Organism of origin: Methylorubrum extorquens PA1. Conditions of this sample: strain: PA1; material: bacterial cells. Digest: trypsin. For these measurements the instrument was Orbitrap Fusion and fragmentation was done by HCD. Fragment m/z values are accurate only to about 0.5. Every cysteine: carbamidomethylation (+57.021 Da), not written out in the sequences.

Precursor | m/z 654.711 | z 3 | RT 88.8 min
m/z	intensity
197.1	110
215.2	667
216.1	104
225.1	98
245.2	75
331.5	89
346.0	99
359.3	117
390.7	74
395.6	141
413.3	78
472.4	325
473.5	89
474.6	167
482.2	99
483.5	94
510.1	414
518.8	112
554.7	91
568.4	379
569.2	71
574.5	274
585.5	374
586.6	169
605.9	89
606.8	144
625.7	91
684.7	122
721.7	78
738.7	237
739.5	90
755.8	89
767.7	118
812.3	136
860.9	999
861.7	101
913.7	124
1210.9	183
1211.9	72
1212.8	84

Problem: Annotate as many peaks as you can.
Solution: [(359.3, "y3"), (472.4, "y4"), (585.5, "y5"), (684.7, "y6"), (755.8, "y7"), (913.7, "y9"), (1210.9, "y12"), (605.9, "y12(2+)"), (738.7, "y15(2+)"), (812.3, "y16(2+)"), (860.9, "y17(2+)"), (574.5, "y17(3+)"), (215.2, "a2"), (473.5, "y4 isotope"), (586.6, "y5 isotope"), (1211.9, "y12 isotope")]

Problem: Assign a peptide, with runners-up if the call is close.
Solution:
1. ELPFAGHPTVGTAVLLALR | firm, 99%